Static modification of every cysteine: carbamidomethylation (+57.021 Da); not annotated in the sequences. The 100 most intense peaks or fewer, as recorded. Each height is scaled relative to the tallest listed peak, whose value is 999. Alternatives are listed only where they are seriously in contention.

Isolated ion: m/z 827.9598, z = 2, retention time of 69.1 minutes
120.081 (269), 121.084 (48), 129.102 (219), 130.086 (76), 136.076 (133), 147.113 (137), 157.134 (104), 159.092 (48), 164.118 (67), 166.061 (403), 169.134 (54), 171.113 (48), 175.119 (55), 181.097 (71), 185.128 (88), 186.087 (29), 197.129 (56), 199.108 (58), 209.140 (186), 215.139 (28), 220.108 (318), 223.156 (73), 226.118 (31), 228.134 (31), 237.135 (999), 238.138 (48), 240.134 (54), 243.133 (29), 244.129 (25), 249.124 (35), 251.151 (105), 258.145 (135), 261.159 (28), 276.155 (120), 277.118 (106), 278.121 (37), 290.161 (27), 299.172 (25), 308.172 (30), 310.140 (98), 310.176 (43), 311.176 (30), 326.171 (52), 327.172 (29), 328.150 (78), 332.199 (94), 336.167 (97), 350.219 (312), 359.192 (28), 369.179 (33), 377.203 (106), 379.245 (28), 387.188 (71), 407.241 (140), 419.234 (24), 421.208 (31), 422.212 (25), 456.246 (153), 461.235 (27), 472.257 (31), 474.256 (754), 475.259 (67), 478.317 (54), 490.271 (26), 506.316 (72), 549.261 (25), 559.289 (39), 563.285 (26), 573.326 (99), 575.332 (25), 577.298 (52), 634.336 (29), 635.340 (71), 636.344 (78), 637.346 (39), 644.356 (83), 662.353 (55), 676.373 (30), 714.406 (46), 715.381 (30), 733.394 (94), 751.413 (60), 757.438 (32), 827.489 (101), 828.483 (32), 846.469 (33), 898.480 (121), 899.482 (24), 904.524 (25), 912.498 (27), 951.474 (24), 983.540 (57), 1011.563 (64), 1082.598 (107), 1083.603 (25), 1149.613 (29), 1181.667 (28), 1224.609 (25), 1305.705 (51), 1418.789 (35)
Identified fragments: 147.11 -> y1 | 276.16 -> y2 | 377.20 -> y3 | 474.26 -> y4 | 573.33 -> y5 | 644.36 -> y6 | 757.44 -> y7 | 1149.61 -> y11 | 1305.71 -> y13 | 1418.79 -> y14 | 237.14 -> b2 | 350.22 -> b3 | 407.24 -> b4 | 751.41 -> b8 | 898.48 -> b9 | 1011.56 -> b10 | 1082.60 -> b11 | 1181.67 -> b12 | 129.10 -> y1-H2O | 130.09 -> y1-NH3 | 258.15 -> y2-H2O | 359.19 -> y3-H2O | 456.25 -> y4-H2O | 575.33 -> b6-H2O | 733.39 -> b8-H2O | 209.14 -> a2 | 379.25 -> a4 | 157.13 -> int. LA-CO | 169.13 -> int. VP-CO | 171.11 -> int. LG | 181.10 -> int. PT-H2O | 185.13 -> int. LA | 197.13 -> int. VP | 199.11 -> int. PT | 223.16 -> int. HL-CO | 226.12 -> int. GVS-H2O | 244.13 -> int. GVS | 251.15 -> int. HL | 261.16 -> int. FL | 308.17 -> int. HLG | 310.14 -> int. PTE-H2O | 328.15 -> int. PTE | 332.20 -> int. AFL | 120.08 -> immonium F | 121.08 -> immonium F 13C | 238.14 -> b2 13C | 475.26 -> y4 13C | 899.48 -> b9 13C | 1083.60 -> b11 13C
Top hit: VHLGVSSAFLAVPTEK, 99%
PTMs: none
Theoretical neutral mass: 1653.9090 Da
Measured neutral mass: 1653.905 Da

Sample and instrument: Proteolytic enzyme: trypsin. Measurements were performed with Q Exactive as the instrument.